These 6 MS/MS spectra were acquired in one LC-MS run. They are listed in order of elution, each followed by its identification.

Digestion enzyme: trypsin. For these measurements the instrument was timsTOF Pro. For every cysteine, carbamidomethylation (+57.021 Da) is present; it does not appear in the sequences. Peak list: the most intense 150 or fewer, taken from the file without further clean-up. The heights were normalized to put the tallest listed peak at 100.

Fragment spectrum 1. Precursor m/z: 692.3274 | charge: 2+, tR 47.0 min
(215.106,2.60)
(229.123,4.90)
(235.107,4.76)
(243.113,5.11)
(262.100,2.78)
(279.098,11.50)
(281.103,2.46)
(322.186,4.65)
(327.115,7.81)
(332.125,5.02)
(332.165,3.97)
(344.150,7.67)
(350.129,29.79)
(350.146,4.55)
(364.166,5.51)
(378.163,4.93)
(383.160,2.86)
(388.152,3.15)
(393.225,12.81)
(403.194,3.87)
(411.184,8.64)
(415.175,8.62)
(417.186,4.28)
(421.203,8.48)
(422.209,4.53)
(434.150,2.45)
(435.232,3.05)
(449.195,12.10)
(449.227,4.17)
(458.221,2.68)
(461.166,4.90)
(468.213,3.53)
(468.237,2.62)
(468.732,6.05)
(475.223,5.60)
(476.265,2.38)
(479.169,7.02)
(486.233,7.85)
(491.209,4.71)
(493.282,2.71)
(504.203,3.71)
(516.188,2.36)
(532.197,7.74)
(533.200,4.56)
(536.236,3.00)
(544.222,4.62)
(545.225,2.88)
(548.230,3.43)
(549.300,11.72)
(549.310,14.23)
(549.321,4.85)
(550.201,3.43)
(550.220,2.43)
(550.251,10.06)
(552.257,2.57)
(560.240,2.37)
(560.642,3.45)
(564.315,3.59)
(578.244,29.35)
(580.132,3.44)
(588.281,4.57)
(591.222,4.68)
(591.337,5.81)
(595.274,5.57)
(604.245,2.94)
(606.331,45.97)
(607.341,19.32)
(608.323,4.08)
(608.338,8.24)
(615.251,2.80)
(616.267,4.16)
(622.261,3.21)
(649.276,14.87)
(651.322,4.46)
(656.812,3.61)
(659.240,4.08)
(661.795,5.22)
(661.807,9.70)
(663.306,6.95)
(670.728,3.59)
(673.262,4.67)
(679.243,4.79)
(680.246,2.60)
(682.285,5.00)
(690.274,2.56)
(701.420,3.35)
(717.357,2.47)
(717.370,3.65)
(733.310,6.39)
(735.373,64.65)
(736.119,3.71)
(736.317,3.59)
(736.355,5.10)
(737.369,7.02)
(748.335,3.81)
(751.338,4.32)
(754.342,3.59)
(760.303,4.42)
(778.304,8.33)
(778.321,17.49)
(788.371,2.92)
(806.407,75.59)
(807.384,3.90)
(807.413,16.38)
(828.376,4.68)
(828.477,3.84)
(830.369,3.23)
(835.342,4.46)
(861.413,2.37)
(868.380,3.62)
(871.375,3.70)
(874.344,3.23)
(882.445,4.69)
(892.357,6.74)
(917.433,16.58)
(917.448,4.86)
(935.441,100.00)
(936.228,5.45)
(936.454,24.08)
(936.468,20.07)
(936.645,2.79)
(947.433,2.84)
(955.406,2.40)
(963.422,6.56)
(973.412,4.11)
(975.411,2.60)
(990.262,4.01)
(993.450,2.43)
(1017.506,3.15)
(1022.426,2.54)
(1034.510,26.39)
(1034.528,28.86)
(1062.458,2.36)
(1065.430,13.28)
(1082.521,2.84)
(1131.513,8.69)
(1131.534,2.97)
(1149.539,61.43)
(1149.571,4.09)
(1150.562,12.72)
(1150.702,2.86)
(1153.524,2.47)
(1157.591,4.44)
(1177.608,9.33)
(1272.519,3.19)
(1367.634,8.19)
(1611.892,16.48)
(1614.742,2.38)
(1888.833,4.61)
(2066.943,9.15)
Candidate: AYDVEAEGGVAFR (confidence 99%)
Chemical formula: C61H90N16O21; Explained intensity: 49%
Assignments:
  322.19 y2 +FR
  393.23 y3 +A
  549.31 y5 +GV
  606.33 y6 +G
  735.37 y7 +E
  806.41 y8 +A
  935.44 y9 +E
  468.24 y9++
  1034.53 y10 +V
  1149.54 y11 +D
  656.81 y12++ +Y
  235.11 b2 +AY
  350.13 b3 +D
  449.20 b4 +V
  578.24 b5 +E
  649.28 b6 +A
  778.32 b7 +E
  835.34 b8 +G
  892.36 b9 +G
  1062.46 b11 +VA
  717.37 y7-H2O
  917.45 y9-H2O
  1017.51 y10-NH3
  1131.53 y11-H2O
  332.13 b3-H2O
  560.24 b5-H2O
  760.30 b7-H2O
  874.34 b9-H2O
  973.41 b10-H2O
  421.20 a4
  279.10 int(YD)
  378.16 int(YDV)
  422.21 a4 13C
  807.41 y8 13C

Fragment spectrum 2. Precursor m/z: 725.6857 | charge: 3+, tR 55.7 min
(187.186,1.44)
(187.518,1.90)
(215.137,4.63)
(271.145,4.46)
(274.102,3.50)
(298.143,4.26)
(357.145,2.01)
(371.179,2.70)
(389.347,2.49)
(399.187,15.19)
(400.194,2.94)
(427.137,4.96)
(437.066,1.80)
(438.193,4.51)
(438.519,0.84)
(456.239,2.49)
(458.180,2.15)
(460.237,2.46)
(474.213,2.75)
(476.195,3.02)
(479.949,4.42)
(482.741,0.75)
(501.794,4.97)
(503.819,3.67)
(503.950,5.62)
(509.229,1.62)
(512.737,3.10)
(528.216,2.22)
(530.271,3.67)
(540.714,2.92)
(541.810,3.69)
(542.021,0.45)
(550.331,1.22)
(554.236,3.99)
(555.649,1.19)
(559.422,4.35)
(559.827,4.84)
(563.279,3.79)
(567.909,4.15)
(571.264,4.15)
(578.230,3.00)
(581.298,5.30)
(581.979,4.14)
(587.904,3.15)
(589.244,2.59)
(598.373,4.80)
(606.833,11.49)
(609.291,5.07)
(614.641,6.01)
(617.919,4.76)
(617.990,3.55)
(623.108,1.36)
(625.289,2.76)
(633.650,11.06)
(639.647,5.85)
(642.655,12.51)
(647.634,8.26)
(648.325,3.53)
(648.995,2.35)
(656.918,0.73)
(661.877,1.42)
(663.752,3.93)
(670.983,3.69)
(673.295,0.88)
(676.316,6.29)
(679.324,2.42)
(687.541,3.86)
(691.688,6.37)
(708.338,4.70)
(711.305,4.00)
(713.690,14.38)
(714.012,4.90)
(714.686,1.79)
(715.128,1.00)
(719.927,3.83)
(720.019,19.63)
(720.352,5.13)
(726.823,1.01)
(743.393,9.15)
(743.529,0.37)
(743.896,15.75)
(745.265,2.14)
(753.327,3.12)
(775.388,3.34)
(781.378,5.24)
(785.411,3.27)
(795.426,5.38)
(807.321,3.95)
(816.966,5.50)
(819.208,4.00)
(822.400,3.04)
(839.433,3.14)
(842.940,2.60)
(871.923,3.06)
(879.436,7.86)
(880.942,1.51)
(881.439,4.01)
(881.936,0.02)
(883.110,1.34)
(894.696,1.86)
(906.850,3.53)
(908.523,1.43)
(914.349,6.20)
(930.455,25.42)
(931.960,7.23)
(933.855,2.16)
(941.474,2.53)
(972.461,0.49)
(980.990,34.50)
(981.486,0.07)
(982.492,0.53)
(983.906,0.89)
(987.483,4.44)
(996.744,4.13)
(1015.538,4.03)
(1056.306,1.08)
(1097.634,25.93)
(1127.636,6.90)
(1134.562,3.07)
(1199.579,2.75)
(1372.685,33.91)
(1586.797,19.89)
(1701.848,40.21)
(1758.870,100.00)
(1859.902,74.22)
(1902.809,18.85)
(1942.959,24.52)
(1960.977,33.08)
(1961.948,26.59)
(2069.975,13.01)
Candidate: DVTTGDTLCDPNSRIILER (confidence 99%)
Chemical formula: C89H151N27O34S; Explained intensity: 55%
Assignments:
  1097.63 y9
  606.83 y10++ +D
  1372.69 y11 +C
  743.39 y12++ +L
  1586.80 y13 +T
  1701.85 y14 +D
  1758.87 y15 +G
  1859.90 y16 +T
  930.46 y16++
  1960.98 y17 +T
  980.99 y17++
  474.21 b5
  589.24 b6 +D
  785.41 y13-NH3++
  1942.96 y17-H2O
  972.46 y17-NH3++
  298.14 b3-H2O
  399.19 b4-H2O
  720.02 precursor-NH3+++
  215.14 int(TL)
  274.10 int(TGD)
  400.19 b4-H2O 13C
  720.35 precursor-NH3+++ 13C
  743.90 y12++ 13C
  981.49 y17++ 13C

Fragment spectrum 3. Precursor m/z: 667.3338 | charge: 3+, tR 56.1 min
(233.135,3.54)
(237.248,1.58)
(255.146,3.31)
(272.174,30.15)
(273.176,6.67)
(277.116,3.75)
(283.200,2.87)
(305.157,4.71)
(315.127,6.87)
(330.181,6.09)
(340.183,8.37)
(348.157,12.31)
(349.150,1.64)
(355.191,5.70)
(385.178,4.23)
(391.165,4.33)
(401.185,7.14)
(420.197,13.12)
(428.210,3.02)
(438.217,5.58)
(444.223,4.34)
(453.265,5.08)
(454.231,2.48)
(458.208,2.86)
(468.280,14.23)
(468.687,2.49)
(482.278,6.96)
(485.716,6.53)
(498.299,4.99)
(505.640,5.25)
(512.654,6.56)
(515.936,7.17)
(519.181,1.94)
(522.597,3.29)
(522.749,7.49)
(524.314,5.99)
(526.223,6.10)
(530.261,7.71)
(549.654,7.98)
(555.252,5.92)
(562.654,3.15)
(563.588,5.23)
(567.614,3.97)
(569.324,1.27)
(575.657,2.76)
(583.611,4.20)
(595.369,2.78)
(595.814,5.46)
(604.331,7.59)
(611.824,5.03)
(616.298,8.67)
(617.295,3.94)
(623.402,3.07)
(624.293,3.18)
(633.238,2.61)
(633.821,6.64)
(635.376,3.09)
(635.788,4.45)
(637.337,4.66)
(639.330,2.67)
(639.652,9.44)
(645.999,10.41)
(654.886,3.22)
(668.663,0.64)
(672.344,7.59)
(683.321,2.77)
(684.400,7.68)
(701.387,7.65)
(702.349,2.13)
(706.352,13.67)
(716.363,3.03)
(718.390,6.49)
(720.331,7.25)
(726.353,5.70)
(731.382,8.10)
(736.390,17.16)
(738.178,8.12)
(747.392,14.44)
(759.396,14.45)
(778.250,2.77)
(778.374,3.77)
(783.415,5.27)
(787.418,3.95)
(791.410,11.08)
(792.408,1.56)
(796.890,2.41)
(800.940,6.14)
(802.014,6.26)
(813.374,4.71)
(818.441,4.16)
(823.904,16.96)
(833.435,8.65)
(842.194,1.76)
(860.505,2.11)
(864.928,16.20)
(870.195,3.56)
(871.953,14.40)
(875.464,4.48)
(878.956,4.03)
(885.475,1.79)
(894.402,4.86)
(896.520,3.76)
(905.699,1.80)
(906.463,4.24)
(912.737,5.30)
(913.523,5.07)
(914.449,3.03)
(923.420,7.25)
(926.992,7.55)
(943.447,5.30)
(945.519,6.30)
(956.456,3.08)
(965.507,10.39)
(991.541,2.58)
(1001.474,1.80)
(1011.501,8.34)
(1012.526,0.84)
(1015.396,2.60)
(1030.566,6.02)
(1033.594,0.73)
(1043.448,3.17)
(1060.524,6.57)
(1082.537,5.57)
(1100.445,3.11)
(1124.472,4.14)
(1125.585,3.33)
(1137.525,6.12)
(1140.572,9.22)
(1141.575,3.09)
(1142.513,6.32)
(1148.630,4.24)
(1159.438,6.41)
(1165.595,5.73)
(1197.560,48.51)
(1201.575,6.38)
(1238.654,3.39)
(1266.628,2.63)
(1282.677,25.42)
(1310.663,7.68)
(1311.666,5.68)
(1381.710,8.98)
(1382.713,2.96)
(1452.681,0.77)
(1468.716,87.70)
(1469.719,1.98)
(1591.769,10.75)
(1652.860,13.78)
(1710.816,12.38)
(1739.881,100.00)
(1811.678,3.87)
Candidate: M(ox)LSAIGEPELIDTARDPR (confidence 90%)
Chemical formula: C84H142N24O30S; Explained intensity: 35%
Assignments:
  272.17 y2 +PR
  1282.68 y11
  706.35 y12++ +E
  1468.72 y13 +G
  791.41 y14++ +I
  1652.86 y15 +A
  1739.88 y16 +S
  926.99 y17++ +L
  348.16 b3 +M(ox)LS
  864.93 b16++
  255.15 y2-NH3
  813.37 y7-NH3
  726.35 y13-NH3++
  401.19 b4-H2O
  468.28 b5-CH4SO
  1710.82 b16-H2O
  233.14 a2
  340.18 int(PEL)
  273.18 y2 13C
  1469.72 y13 13C

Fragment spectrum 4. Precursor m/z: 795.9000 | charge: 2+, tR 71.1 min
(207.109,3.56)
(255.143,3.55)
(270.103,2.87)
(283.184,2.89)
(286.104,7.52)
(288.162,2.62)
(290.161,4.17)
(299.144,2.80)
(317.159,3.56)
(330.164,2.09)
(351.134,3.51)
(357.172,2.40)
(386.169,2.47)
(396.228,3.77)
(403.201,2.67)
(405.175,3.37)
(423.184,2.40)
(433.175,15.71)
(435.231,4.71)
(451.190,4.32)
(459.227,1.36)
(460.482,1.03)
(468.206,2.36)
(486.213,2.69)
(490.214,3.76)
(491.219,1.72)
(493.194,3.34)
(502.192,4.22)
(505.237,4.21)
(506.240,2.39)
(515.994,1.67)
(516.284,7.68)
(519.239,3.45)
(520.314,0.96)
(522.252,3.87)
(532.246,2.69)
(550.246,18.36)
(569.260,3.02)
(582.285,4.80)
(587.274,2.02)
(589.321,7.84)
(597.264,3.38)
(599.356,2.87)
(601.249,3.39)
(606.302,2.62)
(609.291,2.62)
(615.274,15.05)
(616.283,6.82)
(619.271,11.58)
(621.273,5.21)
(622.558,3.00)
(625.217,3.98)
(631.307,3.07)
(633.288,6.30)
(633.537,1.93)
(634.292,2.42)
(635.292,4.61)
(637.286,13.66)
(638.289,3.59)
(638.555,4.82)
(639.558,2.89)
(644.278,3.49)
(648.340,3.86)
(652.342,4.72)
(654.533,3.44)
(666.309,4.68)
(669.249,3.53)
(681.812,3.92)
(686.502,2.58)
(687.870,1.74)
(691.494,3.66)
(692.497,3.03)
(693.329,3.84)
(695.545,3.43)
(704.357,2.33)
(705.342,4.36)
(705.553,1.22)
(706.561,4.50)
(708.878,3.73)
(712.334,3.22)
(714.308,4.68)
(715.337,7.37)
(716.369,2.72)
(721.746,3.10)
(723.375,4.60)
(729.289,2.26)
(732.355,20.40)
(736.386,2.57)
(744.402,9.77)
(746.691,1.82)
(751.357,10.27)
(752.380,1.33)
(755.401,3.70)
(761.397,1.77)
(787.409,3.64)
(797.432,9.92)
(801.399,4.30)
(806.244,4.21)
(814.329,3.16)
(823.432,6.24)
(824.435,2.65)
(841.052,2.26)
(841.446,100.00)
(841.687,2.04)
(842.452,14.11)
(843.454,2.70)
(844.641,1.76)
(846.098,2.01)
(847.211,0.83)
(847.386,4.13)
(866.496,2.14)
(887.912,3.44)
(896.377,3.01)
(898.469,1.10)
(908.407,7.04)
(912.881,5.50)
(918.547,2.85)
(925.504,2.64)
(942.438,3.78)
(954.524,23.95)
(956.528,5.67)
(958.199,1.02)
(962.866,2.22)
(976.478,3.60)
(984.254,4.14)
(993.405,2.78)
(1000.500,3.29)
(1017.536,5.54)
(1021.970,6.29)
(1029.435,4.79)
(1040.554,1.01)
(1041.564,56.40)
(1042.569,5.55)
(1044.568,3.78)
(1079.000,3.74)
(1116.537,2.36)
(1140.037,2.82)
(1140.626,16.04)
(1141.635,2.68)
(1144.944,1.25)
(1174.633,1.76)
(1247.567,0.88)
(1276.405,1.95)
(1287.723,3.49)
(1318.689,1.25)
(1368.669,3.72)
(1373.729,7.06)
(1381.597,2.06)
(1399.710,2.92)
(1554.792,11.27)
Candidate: DTSFVSLPGGNLEVR (confidence 90%)
Chemical formula: C69H111N19O24; Explained intensity: 44%
Assignments:
  744.40 y7
  841.45 y8 +P
  954.52 y9 +L
  1041.56 y10 +S
  1140.63 y11 +V
  1287.72 y12 +F
  687.87 y13++ +S
  451.19 b4
  550.25 b5 +V
  637.29 b6 +S
  823.43 y8-H2O
  286.10 b3-H2O
  433.18 b4-H2O
  532.25 b5-H2O
  619.27 b6-H2O
  732.36 b7-H2O
  423.18 a4
  522.25 a5
  787.41 precursor-NH3++
  638.29 b6 13C
  824.44 y8-H2O 13C
  842.45 y8 13C
  843.45 y8 13C2
  1042.57 y10 13C
  1141.64 y11 13C

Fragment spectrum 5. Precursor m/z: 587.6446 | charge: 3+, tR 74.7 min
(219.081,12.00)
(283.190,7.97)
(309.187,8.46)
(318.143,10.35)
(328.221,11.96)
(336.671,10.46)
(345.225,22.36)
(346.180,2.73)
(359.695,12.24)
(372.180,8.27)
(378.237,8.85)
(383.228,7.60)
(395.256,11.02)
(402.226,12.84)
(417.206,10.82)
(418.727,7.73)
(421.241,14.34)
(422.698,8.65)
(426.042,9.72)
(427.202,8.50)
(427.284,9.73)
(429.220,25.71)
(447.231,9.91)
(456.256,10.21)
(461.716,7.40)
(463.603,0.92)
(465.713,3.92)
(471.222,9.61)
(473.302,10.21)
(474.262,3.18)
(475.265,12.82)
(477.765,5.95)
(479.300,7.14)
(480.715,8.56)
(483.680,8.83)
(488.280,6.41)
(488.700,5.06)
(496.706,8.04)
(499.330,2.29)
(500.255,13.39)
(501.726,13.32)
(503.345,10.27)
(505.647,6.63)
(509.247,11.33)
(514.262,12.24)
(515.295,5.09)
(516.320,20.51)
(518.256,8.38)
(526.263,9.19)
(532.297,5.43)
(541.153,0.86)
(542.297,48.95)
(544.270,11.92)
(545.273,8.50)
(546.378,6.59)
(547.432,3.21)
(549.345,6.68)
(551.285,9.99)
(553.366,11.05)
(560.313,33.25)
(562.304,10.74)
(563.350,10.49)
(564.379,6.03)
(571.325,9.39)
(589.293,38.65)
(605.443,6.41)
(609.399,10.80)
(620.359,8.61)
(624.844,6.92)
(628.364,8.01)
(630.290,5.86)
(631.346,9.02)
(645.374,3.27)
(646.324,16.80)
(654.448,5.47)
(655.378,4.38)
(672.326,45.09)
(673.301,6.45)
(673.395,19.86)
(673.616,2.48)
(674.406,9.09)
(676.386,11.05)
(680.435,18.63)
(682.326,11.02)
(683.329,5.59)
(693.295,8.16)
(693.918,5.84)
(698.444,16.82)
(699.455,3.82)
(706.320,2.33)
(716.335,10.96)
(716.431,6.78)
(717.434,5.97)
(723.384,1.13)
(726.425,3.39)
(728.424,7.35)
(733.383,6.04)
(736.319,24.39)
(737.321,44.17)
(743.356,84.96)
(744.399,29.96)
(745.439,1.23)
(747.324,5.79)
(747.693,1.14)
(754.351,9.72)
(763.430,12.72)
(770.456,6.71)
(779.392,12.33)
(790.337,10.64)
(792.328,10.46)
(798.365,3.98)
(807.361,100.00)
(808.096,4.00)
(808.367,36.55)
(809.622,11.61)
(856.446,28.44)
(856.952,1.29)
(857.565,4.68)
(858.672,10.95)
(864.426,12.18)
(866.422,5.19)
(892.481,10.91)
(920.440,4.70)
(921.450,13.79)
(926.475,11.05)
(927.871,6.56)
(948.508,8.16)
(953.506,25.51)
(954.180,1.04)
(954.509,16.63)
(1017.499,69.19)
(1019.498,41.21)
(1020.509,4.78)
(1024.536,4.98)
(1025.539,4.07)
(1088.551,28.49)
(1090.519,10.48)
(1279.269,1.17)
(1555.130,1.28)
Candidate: M(ox)VVTLIAPIAM(ox)DEGLR (confidence 99%)
Chemical formula: C76H133N19O24S2; Explained intensity: 40%
Assignments:
  345.23 y3 +GLR
  474.26 y4 +E
  589.29 y5 +D
  736.32 y6 +M(ox)
  807.36 y7 +A
  920.44 y8 +I
  1017.50 y9 +P
  509.25 y9++
  1088.55 y10 +A
  346.18 b3 +M(ox)VV
  447.23 b4 +T
  560.31 b5 +L
  673.40 b6 +I
  456.26 y4-H2O
  672.33 y6-CH4SO
  790.34 y7-NH3
  856.45 y8-CH4SO
  953.51 y9-CH4SO
  500.26 y9-H2O++
  1024.54 y10-CH4SO
  383.23 b4-CH4SO
  429.22 b4-H2O
  542.30 b5-H2O
  609.40 b6-CH4SO
  655.38 b6-H2O
  680.44 b7-CH4SO
  726.43 b7-H2O
  328.22 int(TLI)
  808.37 y7 13C
  954.51 y9-CH4SO 13C
  1025.54 y10-CH4SO 13C

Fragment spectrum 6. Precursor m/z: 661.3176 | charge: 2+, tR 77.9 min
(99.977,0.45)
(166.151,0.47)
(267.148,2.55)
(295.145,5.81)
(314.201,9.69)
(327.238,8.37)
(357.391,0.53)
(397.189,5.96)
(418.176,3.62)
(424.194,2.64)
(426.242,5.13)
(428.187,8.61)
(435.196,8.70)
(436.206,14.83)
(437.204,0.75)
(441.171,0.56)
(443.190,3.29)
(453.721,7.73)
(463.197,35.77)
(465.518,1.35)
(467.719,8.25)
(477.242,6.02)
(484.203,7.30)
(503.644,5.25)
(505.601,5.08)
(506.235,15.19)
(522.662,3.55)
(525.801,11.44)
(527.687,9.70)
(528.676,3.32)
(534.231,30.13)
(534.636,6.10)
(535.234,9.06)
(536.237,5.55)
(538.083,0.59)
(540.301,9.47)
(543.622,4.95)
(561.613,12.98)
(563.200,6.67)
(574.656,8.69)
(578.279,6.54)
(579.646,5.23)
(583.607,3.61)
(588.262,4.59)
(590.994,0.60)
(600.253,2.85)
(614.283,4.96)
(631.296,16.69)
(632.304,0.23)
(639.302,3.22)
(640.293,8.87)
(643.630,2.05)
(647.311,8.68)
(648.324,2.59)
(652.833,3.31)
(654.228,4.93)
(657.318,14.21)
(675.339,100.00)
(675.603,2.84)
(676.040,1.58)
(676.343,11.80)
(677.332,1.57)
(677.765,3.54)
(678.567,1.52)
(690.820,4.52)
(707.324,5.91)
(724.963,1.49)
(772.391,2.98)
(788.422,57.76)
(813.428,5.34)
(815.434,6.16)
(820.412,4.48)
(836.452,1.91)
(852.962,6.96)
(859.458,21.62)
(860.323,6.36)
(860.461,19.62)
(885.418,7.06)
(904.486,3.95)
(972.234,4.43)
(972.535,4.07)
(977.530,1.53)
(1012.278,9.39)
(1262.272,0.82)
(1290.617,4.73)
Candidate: (pyro)-QGFFALPTSQSR (confidence 90%)
Chemical formula: C60H88N16O18; Explained intensity: 51%
Assignments:
  477.24 y4
  578.28 y5 +T
  675.34 y6 +P
  788.42 y7 +L
  859.46 y8 +A
  463.20 b4
  534.23 b5 +A
  647.31 b6 +L
  657.32 y6-H2O
  506.24 a5
  267.15 int(FF-CO)
  295.15 int(FF)
  535.23 b5 13C
  536.24 b5 13C2
  676.34 y6 13C
  860.46 y8 13C